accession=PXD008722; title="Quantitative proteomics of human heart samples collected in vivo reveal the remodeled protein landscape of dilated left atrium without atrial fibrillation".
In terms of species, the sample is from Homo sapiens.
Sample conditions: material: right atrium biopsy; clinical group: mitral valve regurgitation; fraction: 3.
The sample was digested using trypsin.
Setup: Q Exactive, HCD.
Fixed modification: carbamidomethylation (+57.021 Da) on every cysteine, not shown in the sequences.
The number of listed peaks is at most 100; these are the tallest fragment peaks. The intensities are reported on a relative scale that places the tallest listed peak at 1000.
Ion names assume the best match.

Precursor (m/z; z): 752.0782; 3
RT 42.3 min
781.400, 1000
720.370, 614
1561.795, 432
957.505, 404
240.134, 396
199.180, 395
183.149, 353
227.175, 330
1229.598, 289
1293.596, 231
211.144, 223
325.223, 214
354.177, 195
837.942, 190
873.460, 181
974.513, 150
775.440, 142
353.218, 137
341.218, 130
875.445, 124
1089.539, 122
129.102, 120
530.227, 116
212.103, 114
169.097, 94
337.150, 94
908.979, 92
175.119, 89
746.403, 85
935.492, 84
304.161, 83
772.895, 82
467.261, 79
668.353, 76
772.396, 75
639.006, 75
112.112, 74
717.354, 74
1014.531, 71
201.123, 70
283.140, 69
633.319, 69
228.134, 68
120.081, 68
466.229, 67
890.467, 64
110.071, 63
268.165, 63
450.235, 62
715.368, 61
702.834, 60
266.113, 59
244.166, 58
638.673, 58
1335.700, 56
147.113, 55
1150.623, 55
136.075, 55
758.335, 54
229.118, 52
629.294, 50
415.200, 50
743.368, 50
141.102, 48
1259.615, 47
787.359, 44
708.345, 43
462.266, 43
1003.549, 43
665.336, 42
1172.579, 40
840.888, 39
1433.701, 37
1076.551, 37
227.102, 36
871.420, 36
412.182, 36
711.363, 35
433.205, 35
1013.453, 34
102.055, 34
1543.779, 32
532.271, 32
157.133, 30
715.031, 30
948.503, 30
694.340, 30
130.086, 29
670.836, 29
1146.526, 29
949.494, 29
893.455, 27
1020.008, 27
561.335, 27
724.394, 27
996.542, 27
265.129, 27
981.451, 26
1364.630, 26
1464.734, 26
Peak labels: imm E = 102.055 | imm F = 120.081 | y1-H2O = 129.102 | y1-NH3 = 130.086 | y1 = 147.113 | a2 = 199.180 | b2 = 227.175 | internal PAA = 240.134 | internal NPA = 283.140 | b3 = 341.218 | internal PAAI = 353.218 | internal NPAA = 354.177 | internal PEGQ = 412.182 | y18(3+) = 638.673 | y18(3+)+i = 639.006 | y12(2+) = 668.353 | precursor-NH3(3+) = 746.403 | y14-H2O(2+) = 772.396 | y14-H2O(2+)+i = 772.895 | y7 = 775.440 | y14(2+) = 781.400 | y15(2+) = 837.942 | y16(2+) = 873.460 | y8 = 890.467 | y17(2+) = 908.979 | y18-H2O(2+) = 948.503 | y18(2+) = 957.505 | y9 = 1003.549 | y19(2+) = 1014.531 | y10 = 1150.623 | y12 = 1335.700 | y13 = 1464.734 | y14-H2O = 1543.779 | y14 = 1561.795
Candidate: ILNPAAIPEGQFIDSRKGAEK
Reliability: 0.99
Elemental formula: C100H164N28O31 | Mass error: +0.5 ppm | Bond coverage: 13 of 20 | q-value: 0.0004 | Source protein: Myosin-7 (MYH7, P12883) | Residues: 724-744 | Protein's organism: Homo sapiens